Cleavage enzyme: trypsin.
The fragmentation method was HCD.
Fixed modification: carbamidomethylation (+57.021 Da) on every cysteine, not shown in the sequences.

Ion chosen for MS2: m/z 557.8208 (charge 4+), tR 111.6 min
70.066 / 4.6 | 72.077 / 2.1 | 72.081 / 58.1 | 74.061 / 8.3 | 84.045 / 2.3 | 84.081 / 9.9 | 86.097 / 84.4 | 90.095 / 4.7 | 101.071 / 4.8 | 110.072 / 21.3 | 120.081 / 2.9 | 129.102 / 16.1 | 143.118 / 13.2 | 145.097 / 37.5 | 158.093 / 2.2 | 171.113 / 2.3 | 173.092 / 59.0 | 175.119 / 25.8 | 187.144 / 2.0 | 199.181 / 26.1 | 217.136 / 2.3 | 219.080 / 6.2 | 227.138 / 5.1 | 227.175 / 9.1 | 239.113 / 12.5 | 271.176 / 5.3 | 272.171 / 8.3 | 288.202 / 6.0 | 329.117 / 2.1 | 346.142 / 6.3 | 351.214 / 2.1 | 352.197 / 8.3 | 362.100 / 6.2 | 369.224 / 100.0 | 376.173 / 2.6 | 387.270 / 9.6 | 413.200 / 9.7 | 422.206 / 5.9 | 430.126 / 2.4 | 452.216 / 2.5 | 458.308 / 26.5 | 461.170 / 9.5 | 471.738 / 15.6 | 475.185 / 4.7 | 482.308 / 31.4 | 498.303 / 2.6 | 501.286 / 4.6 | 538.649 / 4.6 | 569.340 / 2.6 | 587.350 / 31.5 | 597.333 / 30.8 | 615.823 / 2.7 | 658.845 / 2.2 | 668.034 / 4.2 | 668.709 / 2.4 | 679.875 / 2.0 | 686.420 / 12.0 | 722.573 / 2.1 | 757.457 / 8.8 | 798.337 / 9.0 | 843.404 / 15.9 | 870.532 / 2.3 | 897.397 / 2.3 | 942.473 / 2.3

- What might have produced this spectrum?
  LLTHHKDHFTKLAVEAVLR (confidence 99%)

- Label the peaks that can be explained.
  imm V at 72.081, imm T at 74.061, imm E-H2O at 84.045, imm K-NH3 at 84.081, imm L/I at 86.097, imm H at 110.072, imm F at 120.081, int(AV-CO) at 143.118, y1-NH3 at 158.093, int(AV) at 171.113, y1 at 175.119, a2 at 199.181, b2 at 227.175, int(TH) at 239.113, y2-NH3 at 271.176, y2 at 288.202, int(LTH) at 352.197, int(THH) at 376.173, y3 at 387.270, y4 at 458.308, y5-H2O at 569.340, y5 at 587.350, b10^2 at 615.823, y17^3 at 668.034, b11^2 at 679.875, y6 at 686.420, y7 at 757.457, y8 at 870.532

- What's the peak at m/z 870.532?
  m/z 870.532 is labelled y8, which refers to the last 8 residues (LAVEAVLR), charge 1+.

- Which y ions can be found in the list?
  y1, y2, y3, y4, y5, y6, y7, y8 and y17.

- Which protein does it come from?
  T-complex protein 1 subunit beta (CCT2, P78371), residues 171 to 189.